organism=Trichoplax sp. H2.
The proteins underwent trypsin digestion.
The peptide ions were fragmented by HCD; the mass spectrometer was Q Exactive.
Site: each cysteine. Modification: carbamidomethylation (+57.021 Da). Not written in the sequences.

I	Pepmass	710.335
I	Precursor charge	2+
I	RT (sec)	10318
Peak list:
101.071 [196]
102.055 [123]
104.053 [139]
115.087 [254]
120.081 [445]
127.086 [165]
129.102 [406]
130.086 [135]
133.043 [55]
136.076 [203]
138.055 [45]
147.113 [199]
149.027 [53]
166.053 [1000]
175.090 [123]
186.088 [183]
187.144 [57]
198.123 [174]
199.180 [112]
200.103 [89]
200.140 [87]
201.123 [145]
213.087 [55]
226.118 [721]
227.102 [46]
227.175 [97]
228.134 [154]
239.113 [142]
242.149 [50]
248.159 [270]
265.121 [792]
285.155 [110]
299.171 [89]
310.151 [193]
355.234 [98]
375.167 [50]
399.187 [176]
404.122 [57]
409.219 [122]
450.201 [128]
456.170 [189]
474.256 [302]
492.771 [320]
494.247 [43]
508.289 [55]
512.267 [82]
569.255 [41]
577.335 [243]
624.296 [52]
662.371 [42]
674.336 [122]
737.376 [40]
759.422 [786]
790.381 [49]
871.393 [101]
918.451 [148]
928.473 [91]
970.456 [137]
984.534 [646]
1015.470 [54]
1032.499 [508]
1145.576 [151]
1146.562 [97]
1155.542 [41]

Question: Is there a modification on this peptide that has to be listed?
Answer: Yes, record oxidation on M13.

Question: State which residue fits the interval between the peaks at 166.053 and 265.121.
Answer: The two peaks differ by 99.068; this matches valine (V), residue mass 99.068.

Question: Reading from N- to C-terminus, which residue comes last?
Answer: M, that is, methionine.

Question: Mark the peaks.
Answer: imm Q 101.07, y1-CH4SO 102.06, imm M 104.05, imm C(cam) 133.04, y1 166.05, a2 199.18, y2-CH4SO 201.12, b2 227.18, y2 265.12, int VGQ 285.16, b3 355.23, y3-H2O 375.17, int QCD 404.12, y4 450.20, y8 790.38, b8 871.39, b9 970.46, b11 1155.54

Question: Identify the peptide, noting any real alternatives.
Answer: LLQCDPSGVGQVM[+15.9949]
How sure: 99%
Probably co-isolated: KITYAPDENIPQPTAEITK, charge 3, m/z 710.38; its peaks: y1 147.11, y2 248.16, b5 577.34, y6 662.37, y7 759.42, b8 918.45, y9 984.53, b9 1032.50, b10 1145.58